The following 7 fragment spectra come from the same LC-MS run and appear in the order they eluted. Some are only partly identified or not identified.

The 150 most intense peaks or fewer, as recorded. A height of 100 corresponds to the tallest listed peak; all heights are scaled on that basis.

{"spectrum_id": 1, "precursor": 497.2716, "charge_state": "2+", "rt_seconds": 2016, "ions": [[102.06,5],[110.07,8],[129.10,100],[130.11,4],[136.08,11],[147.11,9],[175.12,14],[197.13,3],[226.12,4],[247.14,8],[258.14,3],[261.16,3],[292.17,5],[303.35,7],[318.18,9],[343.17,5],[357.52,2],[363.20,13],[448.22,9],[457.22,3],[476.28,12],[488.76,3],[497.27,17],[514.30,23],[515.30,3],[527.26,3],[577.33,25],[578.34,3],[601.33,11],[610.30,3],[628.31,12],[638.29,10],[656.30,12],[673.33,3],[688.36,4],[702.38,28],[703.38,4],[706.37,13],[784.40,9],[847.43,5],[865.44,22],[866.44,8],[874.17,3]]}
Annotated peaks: no ion series assigned
Proposed sequence: unidentified

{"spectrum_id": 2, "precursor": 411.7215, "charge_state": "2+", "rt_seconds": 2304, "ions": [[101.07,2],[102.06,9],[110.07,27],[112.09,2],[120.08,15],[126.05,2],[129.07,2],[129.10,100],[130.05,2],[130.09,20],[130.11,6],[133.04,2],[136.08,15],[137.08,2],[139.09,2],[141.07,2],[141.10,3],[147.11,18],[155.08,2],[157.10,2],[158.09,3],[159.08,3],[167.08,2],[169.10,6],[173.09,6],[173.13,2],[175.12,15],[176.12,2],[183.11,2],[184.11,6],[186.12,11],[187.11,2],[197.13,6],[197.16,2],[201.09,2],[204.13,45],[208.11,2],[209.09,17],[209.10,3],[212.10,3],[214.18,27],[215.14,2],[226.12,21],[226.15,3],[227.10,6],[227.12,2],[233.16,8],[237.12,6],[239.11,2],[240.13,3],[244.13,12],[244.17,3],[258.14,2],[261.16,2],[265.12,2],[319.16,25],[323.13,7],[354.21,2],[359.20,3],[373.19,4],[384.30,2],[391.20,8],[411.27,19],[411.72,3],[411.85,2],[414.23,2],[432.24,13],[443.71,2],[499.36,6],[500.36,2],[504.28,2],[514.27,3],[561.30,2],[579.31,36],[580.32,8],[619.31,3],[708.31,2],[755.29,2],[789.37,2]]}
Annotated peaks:
m/z 147.11: y1 +K
m/z 204.13: y2 +G
m/z 319.16: y3 +D
m/z 432.24: y4 +I
m/z 579.31: y5 +F
m/z 354.21: y6(2+) +K
m/z 244.13: b2 +DK
m/z 391.20: b3 +F
m/z 504.28: b4 +I
m/z 619.31: b5 +D
m/z 129.10: y1-H2O
m/z 130.09: y1-NH3
m/z 186.12: y2-H2O
m/z 187.11: y2-NH3
m/z 414.23: y4-H2O
m/z 561.30: y5-H2O
m/z 226.12: b2-H2O
m/z 227.10: b2-NH3
m/z 373.19: b3-H2O
m/z 411.72: precursor(2+)
m/z 120.08: F immonium
m/z 130.11: y1-H2O isotope
m/z 227.12: b2-H2O isotope
m/z 580.32: y5 isotope
Proposed sequence: DKFIDGK - highly likely, 90%

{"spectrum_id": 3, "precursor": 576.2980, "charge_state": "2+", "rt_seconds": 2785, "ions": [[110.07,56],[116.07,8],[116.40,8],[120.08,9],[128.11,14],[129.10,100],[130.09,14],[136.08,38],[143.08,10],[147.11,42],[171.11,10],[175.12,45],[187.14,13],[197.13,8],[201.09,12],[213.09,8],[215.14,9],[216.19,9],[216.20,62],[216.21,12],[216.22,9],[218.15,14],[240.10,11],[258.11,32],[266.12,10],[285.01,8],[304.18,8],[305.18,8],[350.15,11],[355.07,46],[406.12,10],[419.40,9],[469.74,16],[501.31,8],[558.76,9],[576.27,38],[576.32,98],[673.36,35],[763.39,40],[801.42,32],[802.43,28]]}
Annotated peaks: no ion series assigned
Proposed sequence: no peptide assigned

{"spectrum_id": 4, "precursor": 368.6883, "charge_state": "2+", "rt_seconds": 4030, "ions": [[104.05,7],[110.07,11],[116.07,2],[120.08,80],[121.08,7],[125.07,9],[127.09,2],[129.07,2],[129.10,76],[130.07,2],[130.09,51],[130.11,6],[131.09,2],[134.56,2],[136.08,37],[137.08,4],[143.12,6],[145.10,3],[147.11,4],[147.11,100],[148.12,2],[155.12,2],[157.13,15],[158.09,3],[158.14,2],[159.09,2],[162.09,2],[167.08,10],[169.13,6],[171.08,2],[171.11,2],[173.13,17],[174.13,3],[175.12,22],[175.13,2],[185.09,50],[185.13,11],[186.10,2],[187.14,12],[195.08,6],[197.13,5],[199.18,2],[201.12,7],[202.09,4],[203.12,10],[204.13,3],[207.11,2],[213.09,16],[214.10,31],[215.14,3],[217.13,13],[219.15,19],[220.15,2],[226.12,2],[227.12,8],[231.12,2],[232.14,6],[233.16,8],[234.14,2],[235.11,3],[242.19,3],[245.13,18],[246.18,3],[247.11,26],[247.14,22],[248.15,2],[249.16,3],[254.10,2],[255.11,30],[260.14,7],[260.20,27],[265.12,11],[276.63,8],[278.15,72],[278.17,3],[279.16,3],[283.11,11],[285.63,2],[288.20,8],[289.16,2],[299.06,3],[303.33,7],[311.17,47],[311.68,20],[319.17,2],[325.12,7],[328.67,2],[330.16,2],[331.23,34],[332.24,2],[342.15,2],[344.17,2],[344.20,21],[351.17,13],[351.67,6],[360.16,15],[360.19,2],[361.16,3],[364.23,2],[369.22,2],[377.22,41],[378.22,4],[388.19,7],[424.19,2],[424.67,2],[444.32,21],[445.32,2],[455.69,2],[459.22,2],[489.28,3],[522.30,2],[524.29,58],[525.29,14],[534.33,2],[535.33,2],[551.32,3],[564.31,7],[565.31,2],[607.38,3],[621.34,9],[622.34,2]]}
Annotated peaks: no ion series assigned
Proposed sequence: not identified

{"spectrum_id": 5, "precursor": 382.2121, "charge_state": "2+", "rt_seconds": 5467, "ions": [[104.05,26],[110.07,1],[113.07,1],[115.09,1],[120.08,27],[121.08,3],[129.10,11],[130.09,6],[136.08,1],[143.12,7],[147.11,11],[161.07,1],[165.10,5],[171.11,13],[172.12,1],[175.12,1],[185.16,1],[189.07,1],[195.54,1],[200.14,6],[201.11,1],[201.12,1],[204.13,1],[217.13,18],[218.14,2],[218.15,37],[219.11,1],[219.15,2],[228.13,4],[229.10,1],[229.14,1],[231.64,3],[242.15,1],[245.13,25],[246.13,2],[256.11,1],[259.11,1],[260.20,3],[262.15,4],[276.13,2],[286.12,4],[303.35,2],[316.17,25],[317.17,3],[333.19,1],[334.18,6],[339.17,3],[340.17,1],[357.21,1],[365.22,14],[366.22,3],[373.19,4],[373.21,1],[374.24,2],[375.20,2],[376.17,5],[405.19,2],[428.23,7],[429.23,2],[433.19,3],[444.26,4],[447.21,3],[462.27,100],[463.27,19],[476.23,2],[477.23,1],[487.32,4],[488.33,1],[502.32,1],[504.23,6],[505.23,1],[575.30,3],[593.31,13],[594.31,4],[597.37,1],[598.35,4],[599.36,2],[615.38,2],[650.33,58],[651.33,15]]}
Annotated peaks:
m/z 147.11: y1 +K
m/z 218.15: y2 +A
m/z 365.22: y3 +F
m/z 462.27: y4 +P
m/z 231.64: y4(2+)
m/z 593.31: y5 +M
m/z 650.33: y6 +G
m/z 171.11: b2 +LG
m/z 129.10: y1-H2O
m/z 130.09: y1-NH3
m/z 200.14: y2-H2O
m/z 201.12: y2-NH3
m/z 444.26: y4-H2O
m/z 143.12: a2
m/z 161.07: GM-CO internal
m/z 189.07: GM internal
m/z 201.11: MP-CO internal
m/z 217.13: PF-CO internal
m/z 219.11: FA internal
m/z 229.10: MP internal
m/z 245.13: PF internal
m/z 286.12: GMP internal
m/z 316.17: PFA internal
m/z 376.17: MPF internal
m/z 433.19: GMPF internal
m/z 447.21: MPFA internal
m/z 104.05: M immonium
m/z 120.08: F immonium
m/z 121.08: F immonium isotope
m/z 172.12: b2 isotope
m/z 218.14: PF-CO internal isotope
m/z 219.15: y2 isotope
m/z 246.13: PF internal isotope
m/z 317.17: PFA internal isotope
m/z 366.22: y3 isotope
m/z 463.27: y4 isotope
m/z 594.31: y5 isotope
m/z 651.33: y6 isotope
Proposed sequence: LGMPFAK - highly likely, 95%

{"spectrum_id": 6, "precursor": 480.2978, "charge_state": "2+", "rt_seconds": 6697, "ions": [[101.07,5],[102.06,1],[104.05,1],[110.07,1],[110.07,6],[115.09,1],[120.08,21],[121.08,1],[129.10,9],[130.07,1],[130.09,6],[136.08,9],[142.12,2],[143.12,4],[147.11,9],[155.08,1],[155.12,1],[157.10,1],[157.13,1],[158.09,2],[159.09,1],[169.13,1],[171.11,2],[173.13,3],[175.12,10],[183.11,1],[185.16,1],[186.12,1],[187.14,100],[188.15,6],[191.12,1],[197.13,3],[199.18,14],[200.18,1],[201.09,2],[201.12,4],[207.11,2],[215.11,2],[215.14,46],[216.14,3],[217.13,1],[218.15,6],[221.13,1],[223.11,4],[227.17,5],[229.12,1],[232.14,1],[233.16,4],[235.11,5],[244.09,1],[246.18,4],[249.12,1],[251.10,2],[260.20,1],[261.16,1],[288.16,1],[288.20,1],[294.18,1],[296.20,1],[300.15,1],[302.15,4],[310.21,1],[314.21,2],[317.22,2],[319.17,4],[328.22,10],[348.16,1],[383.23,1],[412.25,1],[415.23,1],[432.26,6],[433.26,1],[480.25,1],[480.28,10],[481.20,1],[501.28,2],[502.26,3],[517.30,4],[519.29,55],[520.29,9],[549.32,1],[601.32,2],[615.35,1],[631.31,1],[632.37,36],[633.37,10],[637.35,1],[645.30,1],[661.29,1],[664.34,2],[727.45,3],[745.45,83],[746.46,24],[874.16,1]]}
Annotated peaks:
m/z 175.12: y1 +R
m/z 232.14: y2 +G
m/z 319.17: y3 +S
m/z 432.26: y4 +L
m/z 519.29: y5 +S
m/z 632.37: y6 +I
m/z 745.45: y7 +L
m/z 215.14: b2 +TI
m/z 328.22: b3 +L
m/z 158.09: y1-NH3
m/z 215.11: y2-NH3
m/z 302.15: y3-NH3
m/z 415.23: y4-NH3
m/z 501.28: y5-H2O
m/z 502.26: y5-NH3
m/z 615.35: y6-NH3
m/z 727.45: y7-H2O
m/z 197.13: b2-H2O
m/z 310.21: b3-H2O
m/z 187.14: a2
m/z 173.13: IS-CO internal
m/z 183.11: IS-H2O internal
m/z 199.18: IL-CO internal
m/z 201.12: IS internal
m/z 227.17: IL internal
m/z 288.16: SLS internal
m/z 296.20: LIS-H2O internal
m/z 314.21: LIS internal
m/z 188.15: a2 isotope
m/z 200.18: IL-CO internal isotope
m/z 216.14: b2 isotope
m/z 433.26: y4 isotope
m/z 520.29: y5 isotope
m/z 633.37: y6 isotope
m/z 746.46: y7 isotope
Proposed sequence: TILISLSGR - more likely than not, 75%; else TIIISLSGR - less likely, 25%

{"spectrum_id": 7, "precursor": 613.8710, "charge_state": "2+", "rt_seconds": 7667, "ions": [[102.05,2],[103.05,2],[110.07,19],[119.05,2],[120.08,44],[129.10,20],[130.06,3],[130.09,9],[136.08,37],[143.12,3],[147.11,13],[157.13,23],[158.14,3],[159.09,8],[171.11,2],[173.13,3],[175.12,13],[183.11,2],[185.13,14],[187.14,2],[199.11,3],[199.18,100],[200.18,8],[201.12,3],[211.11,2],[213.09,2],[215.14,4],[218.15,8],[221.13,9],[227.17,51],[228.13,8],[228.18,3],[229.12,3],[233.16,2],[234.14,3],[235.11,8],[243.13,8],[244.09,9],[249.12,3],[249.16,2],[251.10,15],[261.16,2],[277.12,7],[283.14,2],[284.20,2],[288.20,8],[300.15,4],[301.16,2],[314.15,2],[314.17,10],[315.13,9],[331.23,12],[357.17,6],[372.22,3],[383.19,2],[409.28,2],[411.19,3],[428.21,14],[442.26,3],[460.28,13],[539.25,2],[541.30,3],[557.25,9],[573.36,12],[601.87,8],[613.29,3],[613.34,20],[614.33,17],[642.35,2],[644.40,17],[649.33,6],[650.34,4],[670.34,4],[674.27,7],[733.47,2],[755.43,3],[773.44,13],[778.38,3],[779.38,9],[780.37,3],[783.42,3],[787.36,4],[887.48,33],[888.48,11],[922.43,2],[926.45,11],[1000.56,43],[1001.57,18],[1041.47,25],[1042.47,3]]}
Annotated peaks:
m/z 147.11: y1 +K
m/z 218.15: y2 +A
m/z 331.23: y3 +L
m/z 460.28: y4 +E
m/z 573.36: y5 +I
m/z 644.40: y6 +A
m/z 773.44: y7 +E
m/z 887.48: y8 +N
m/z 1000.56: y9 +I
m/z 227.17: b2 +II
m/z 129.10: y1-H2O
m/z 130.09: y1-NH3
m/z 201.12: y2-NH3
m/z 442.26: y4-H2O
m/z 755.43: y7-H2O
m/z 199.18: a2
m/z 157.13: AI-CO internal
m/z 185.13: AI internal
m/z 215.14: IE-CO internal
m/z 228.13: IN internal
m/z 243.13: IE internal
m/z 244.09: NE internal
m/z 314.17: EAI internal
m/z 315.13: NEA internal
m/z 357.17: INE internal
m/z 428.21: INEA internal
m/z 102.05: E immonium
m/z 158.14: AI-CO internal isotope
m/z 200.18: a2 isotope
m/z 228.18: b2 isotope
m/z 888.48: y8 isotope
m/z 1001.57: y9 isotope
Proposed sequence: IIINEAIELAK - almost certain, 99%

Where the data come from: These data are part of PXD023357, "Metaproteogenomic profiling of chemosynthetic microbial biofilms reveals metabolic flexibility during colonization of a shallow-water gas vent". The sample: organism: microbial mat metagenome (Epsilon- and Gammaproteobacteria); material: filamentous microbial biofilm; setting: shallow-water marine gas vent, about 3 m depth; extract: total protein, Laemmli buffer and urea, in-gel trypsin digest; method: label-free nanoLC-MS/MS, C18, Q Exactive HF, data-dependent acquisition. Proteins were subjected to digestion with trypsin.